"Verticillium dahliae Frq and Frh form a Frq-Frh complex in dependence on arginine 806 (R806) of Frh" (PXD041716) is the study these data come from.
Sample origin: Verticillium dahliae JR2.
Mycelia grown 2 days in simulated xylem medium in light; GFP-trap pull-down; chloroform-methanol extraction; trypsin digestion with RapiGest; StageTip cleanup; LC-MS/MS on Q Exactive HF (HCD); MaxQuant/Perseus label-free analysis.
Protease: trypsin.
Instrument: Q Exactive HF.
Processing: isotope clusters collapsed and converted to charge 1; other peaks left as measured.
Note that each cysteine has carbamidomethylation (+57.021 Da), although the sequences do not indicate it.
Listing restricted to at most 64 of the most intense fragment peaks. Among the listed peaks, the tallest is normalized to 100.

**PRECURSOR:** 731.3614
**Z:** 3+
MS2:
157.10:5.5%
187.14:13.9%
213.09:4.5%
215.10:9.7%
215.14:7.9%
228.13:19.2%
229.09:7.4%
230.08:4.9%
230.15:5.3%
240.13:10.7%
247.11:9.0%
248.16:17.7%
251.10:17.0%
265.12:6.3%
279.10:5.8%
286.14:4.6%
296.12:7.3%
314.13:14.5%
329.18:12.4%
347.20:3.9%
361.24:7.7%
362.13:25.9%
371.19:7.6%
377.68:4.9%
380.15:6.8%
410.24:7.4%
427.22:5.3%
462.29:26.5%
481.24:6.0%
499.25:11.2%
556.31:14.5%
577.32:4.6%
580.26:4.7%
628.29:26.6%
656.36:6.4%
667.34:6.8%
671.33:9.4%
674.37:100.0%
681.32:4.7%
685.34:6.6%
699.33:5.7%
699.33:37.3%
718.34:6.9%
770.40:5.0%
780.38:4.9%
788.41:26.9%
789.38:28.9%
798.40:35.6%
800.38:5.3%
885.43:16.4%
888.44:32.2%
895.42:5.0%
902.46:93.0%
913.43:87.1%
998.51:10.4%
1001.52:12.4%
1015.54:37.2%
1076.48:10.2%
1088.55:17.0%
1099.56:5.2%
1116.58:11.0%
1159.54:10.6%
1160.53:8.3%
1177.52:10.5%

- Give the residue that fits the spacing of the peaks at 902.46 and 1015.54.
  The gap amounts to 113.08; the matching residue is leucine or isoleucine (L/I) at residue mass 113.08.

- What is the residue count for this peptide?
  It contains 19 residues.

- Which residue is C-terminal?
  Lysine, K.

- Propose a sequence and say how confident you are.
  {"[+42.0106]-AEKQEAVDYTLNNPDTLTK": 0.99}

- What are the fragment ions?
  TL-CO internal 187.14, PD internal 213.09, a2 215.10, TL internal 215.14, LN internal 228.13, NN internal 229.09, y2-H2O 230.15, YT-H2O internal 247.11, y2 248.16, DY-CO internal 251.10, YT internal 265.12, DY internal 279.10, AVD internal 286.14, PDT-H2O internal 296.12, PDT internal 314.13, y6-NH3^2+ 329.18, y3 361.24, DYT-H2O internal 362.13, b3 371.19, DYT internal 380.15, PDTL internal 427.22, y4 462.29, b4-H2O 481.24, b4 499.25, y5 577.32, b10-H2O^2+ 580.26, b5 628.29, y6-H2O 656.36, a6 671.33, y6 674.37, b6-H2O 681.32, b6 699.33, y7-H2O 770.40, b7-H2O 780.38, y7 788.41, b7 798.40, y8-NH3 885.43, b8-H2O 895.42, y8 902.46, b8 913.43, y9-NH3 998.51, y9 1015.54, b9 1076.48, y10-NH3 1099.56, y10 1116.58

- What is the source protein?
  Peptidase M24 domain-containing protein (BJF96_g1723, A0AA44WSH2), residues 2 to 20 (not unique: other genes encoding it, 1).

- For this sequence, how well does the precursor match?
  The theoretical m/z is 731.3621, which gives an error of -1.0 ppm.

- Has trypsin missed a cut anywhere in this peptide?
  The missed-cleavage count is 1, with no cut after K3.

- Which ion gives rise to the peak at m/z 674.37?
  It is y6 at m/z 674.37: the last 6 residues (PDTLTK), charge 1+.